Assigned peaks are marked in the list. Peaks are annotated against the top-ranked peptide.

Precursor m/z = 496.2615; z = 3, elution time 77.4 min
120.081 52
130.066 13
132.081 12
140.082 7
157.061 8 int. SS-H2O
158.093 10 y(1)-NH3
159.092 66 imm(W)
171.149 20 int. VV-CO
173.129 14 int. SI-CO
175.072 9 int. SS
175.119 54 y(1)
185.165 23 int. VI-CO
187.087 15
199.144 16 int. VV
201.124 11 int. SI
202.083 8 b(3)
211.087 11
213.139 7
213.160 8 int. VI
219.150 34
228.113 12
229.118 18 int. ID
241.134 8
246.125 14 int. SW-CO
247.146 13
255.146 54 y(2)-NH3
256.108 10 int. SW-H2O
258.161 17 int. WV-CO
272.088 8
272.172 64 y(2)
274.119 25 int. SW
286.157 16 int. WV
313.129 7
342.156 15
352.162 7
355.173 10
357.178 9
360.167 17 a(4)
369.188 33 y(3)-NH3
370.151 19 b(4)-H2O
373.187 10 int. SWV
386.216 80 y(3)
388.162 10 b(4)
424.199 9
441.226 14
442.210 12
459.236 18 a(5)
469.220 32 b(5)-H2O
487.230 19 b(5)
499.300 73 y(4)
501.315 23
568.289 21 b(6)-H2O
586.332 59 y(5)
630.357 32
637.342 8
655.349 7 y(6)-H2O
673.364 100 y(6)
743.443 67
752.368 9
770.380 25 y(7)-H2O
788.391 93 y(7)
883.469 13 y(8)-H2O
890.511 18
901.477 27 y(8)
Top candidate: GGSWVVIDSSINPR
Confidence: 0.99
Competing matches: none
PTMs: none
Formula: C65H103N19O21
Explained intensity: 72%
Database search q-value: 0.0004
Protein's organism: Homo sapiens
Order not shown by the fragments: G1-S3

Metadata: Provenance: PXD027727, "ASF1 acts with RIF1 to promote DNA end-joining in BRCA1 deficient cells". Species: Homo sapiens. Conditions of this sample: strain: HEK293T; material: cells; genotype: SFB tag knock-in at endogenous RIF1 N-terminus; treatment: bait: SFB-RIF1; extract: soluble fraction, tandem affinity purification. Proteolysis was carried out with trypsin. Which instrument and fragmentation? Q Exactive HF and HCD.